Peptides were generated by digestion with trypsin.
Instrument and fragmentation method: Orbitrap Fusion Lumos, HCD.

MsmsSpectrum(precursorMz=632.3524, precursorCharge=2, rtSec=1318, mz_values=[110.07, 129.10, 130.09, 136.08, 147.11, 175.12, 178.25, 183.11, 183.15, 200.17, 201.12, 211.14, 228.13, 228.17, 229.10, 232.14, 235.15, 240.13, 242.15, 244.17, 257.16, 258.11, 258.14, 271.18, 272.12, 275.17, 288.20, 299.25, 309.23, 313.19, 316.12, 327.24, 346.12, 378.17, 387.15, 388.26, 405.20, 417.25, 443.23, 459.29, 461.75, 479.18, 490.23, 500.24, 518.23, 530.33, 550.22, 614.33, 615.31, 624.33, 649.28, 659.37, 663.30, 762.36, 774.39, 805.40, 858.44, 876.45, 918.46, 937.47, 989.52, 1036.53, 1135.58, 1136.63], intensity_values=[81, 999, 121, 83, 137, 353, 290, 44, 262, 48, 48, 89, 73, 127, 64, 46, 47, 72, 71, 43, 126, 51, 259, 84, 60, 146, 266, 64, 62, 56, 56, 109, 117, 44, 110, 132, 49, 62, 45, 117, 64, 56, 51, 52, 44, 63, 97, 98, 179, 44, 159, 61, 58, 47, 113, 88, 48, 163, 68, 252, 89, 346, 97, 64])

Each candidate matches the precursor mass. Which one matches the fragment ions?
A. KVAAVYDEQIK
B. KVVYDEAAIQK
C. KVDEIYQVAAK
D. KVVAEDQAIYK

B
Matched ions (b and y): 6 for A, 15 for B, 6 for C and 6 for D.

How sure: firm
Annotation: y1-H2O (129.10); y1-NH3 (130.09); imm Y (136.08); y1 (147.11); a2 (200.17); b2-NH3 (211.14); b2 (228.17); y2-H2O (257.16); y2-NH3 (258.14); internal-EAA (272.12); y2 (275.17); a3 (299.25); b3-H2O (309.23); internal-AIQ (313.19); internal-DEA (316.12); b3 (327.24); internal-VYD (378.17); internal-DEAA (387.15); y3 (388.26); y4 (459.29); internal-YDEA (479.18); y5 (530.33); y6 (659.37); y7 (774.39); b7 (805.40); b8-H2O (858.44); b8 (876.45); y8 (937.47); b9 (989.52); y9 (1036.53); y10 (1135.58)